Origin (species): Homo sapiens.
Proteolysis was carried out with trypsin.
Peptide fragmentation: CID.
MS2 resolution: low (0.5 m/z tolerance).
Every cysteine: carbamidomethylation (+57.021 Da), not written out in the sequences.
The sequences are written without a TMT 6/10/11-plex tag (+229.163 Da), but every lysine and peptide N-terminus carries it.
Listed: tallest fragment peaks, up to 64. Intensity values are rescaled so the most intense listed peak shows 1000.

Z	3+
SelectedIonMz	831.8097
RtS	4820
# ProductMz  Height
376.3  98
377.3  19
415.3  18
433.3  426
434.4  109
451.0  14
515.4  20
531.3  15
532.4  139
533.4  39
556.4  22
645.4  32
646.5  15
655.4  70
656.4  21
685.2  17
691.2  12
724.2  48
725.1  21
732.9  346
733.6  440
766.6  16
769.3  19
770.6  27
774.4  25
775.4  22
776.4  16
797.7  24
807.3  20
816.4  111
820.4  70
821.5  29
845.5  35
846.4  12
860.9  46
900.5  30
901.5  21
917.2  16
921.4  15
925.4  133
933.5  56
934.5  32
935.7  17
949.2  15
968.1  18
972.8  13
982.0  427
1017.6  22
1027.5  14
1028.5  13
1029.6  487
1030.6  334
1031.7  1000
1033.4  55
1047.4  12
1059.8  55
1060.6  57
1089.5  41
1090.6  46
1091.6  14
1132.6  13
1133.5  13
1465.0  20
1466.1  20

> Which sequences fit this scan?
NVIVNMEPPPQTVAELVGK 99%

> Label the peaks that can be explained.
* 1029.6 = b7
* 982.0 = b16^2+
* 433.3 = y2
* 732.9 = y12^2+
* 1030.6 = b7 isotope
* 532.4 = y3
* 925.4 = b15^2+
* 816.4 = b13-18^2+ or b13-17^2+
* 434.4 = y2 isotope
* 376.3 = y1
* 655.4 = b4
* 1059.8 = b18^2+
* 533.4 = y3 isotope
* 845.5 = y6
* 645.4 = y4
* 900.5 = b6
* 774.4 = y5
* 797.7 = y13^2+
* 556.4 = b3
* 901.5 = b6 isotope
* 656.4 = b4 isotope
* 1465.0 = y12
* 1466.1 = y12 isotope
* 377.3 = y1 isotope
* 646.5 = y4 isotope
* 846.4 = y6 isotope